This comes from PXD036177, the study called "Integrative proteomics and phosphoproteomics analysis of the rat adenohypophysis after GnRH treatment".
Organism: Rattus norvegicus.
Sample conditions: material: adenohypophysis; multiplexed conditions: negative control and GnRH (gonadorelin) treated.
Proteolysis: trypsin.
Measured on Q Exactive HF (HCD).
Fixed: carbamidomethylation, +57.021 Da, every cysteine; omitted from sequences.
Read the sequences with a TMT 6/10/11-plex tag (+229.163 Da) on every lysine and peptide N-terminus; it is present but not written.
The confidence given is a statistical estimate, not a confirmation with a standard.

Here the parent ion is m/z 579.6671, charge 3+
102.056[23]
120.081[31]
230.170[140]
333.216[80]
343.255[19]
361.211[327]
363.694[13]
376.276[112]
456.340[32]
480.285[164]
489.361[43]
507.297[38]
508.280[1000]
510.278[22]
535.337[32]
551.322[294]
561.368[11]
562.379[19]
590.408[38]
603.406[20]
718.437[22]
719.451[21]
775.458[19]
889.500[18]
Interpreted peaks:
102.056  immonium E
120.081  immonium F
230.170  cleaved tag
343.255  b1
376.276  y1
456.340  b2
489.361  y2
510.278  y7++
590.408  y3
603.406  b3
718.437  b4
719.451  y4
775.458  b5
889.500  b6
Peptide matches:
#1 LIFDGNEETLK, 99%
PTMs: only the fixed ones
Calculated mass: 1735.9762 Da
Intensity explained: 22%
Cleavages seen: 10 of 10
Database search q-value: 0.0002